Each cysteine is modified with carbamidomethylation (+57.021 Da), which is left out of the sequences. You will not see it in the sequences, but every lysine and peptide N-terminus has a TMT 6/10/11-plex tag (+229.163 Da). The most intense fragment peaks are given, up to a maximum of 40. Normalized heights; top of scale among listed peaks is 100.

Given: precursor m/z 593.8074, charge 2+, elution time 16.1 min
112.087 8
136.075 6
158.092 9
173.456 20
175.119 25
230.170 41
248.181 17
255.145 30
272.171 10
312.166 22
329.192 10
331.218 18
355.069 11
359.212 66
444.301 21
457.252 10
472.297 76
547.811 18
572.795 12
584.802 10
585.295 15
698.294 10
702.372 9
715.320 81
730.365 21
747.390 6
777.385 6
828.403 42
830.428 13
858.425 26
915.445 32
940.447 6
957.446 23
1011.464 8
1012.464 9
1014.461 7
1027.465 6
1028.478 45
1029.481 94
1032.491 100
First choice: EIPCQ(deam)GPR (50%)
Neutral mass: 1185.600 Da
Assignments:
112.087	immonium R-NH3
158.092	y1-NH3
175.119	y1
230.170	tag ion
255.145	y2-NH3
272.171	y2
312.166	y3-NH3
329.192	y3
331.218	a1
359.212	b1
444.301	a2
472.297	b2
584.802	precursor-H2O^2
585.295	precursor-NH3^2
698.294	y6-NH3
715.320	y6
828.403	y7
830.428	a5
858.425	b5
915.445	b6

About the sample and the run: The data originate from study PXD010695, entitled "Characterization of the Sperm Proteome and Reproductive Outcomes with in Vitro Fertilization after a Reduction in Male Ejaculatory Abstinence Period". The origin of the sample is Homo sapiens. Conditions of this sample: material: sperm from semen; clinical group: normal. The peptides result from digestion with trypsin. Precursors were fragmented using HCD; instrument: Orbitrap Fusion.